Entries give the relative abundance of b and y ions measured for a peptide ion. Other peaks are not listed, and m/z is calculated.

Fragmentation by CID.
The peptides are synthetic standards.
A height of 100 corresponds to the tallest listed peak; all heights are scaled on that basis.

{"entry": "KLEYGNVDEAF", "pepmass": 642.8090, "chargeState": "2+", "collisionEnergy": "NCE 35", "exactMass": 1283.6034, "mz_array": [237.123,242.186,353.182,366.166,371.229,460.230,481.193,524.751,534.292,560.269,580.261,591.314,694.304,705.357,751.326,804.425,914.389,919.452,1043.432,1048.495,1119.532,1156.516], "intensity_array": [17,2,3,2,13,2,13,25,11,100,6,4,2,8,8,40,20,14,5,60,100,1], "ann": ["y(2)","b(2)","b(6)^2+","y(3)","b(3)","b(8)^2+","y(4)","b(9)^2+","b(4)","b(10)^2+","y(5)","b(5)","y(6)","b(6)","y(7)","b(7)","y(8)","b(8)","y(9)","b(9)","b(10)","y(10)"]}

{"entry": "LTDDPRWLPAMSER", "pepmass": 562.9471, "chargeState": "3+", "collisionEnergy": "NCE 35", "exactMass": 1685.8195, "mz_array": [175.119,215.139,261.621,297.139,304.162,330.166,345.666,391.194,402.208,442.717,445.193,495.247,499.259,522.234,542.246,547.785,573.298,593.271,621.824,648.824,679.338,690.324,692.340,698.347,736.851,756.861,787.375,803.408,884.426,989.487,997.510,1094.563,1165.600,1242.641], "intensity_array": [1,9,3,1,3,3,44,7,4,3,40,1,53,11,3,8,1,8,100,3,6,55,6,2,71,2,26,1,3,1,16,1,1,1], "ann": ["y(1)","b(2)","y(4)^2+","y(5)^2+","y(2)","b(3)","y(6)^2+","y(3)","y(7)^2+","b(7)^2+","b(4)","y(8)^2+","b(8)^2+","y(4)","b(5)","b(9)^2+","y(9)^2+","y(5)","y(10)^2+","b(11)^2+","y(11)^2+","y(6)","b(12)^2+","b(6)","y(12)^2+","b(13)^2+","y(13)^2+","y(7)","b(7)","y(8)","b(8)","b(9)","b(10)","y(10)"]}

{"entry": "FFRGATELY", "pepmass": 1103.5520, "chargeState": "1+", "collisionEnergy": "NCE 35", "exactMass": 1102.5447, "mz_array": [424.208,451.245,508.267,525.255,579.304,596.293,653.314,680.352,809.394,809.415,922.478,956.484], "intensity_array": [1,17,3,1,3,1,1,7,100,100,32,3], "ann": ["y(3)","b(3)","b(4)","y(4)","b(5)","y(5)","y(6)","b(6)","b(7)","y(7)","b(8)","y(8)"]}

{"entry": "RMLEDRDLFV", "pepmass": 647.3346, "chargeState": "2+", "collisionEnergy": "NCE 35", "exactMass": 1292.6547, "mz_array": [265.155,288.149,323.155,325.187,378.239,401.205,401.233,447.222,458.719,515.261,530.276,569.284,588.795,649.367,764.394,801.404,893.436,916.431,1006.520,1029.515,1137.561,1176.583], "intensity_array": [4,2,1,5,1,17,17,1,100,9,50,3,35,1,27,1,2,1,4,1,10,1], "ann": ["y(2)","b(2)","b(5)^2+","y(5)^2+","y(3)","b(6)^2+","b(3)","y(7)^2+","b(7)^2+","b(8)^2+","b(4)","y(9)^2+","b(9)^2+","y(5)","y(6)","b(6)","y(7)","b(7)","y(8)","b(8)","y(9)","b(9)"]}

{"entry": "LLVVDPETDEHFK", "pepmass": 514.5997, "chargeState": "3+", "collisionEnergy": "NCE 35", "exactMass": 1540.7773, "mz_array": [147.113,216.124,227.175,294.181,326.244,338.158,388.682,425.312,431.240,453.204,501.730,540.339,559.243,608.778,624.809,637.392,658.312,675.310,698.343,714.854,766.435,776.357,867.482,905.400,982.509,1002.453,1117.480,1216.548], "intensity_array": [1,1,10,1,2,1,1,1,1,1,5,2,4,10,1,1,100,1,1,7,1,1,1,1,1,2,1,1], "ann": ["y(1)","y(3)^2+","b(2)","y(2)","b(3)","y(5)^2+","y(6)^2+","b(4)","y(3)","y(7)^2+","y(8)^2+","b(5)","y(9)^2+","y(10)^2+","b(11)^2+","b(6)","y(11)^2+","y(5)","b(12)^2+","y(12)^2+","b(7)","y(6)","b(8)","y(7)","b(9)","y(8)","y(9)","y(10)"]}

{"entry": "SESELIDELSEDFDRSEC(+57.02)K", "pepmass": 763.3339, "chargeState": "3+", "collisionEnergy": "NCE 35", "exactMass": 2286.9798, "mz_array": [217.082,218.597,262.113,304.114,307.143,340.163,433.157,436.186,471.211,523.218,546.241,593.246,636.762,659.325,679.319,693.304,774.352,794.346,815.339,871.881,883.392,903.394,926.908,928.423,941.415,991.429,992.944,1016.478,1036.460,1056.442,1071.444,1100.981,1103.510,1185.484,1232.553,1347.580,1765.776], "intensity_array": [2,1,1,2,2,1,3,1,2,1,5,2,12,5,3,5,1,1,50,83,1,1,1,51,2,1,29,2,100,2,5,1,1,1,1,1,1], "ann": ["b(2)","y(3)^2+","y(4)^2+","b(3)","y(2)","y(5)^2+","b(4)","y(3)","y(7)^2+","y(4)","b(5)","y(9)^2+","y(10)^2+","b(6)","y(5)","y(11)^2+","b(7)","y(6)","y(13)^2+","y(14)^2+","b(15)^2+","b(8)","b(16)^2+","y(15)^2+","y(7)","b(17)^2+","y(16)^2+","b(9)","y(17)^2+","y(8)","b(18)^2+","y(18)^2+","b(10)","y(9)","b(11)","b(12)","b(15)"]}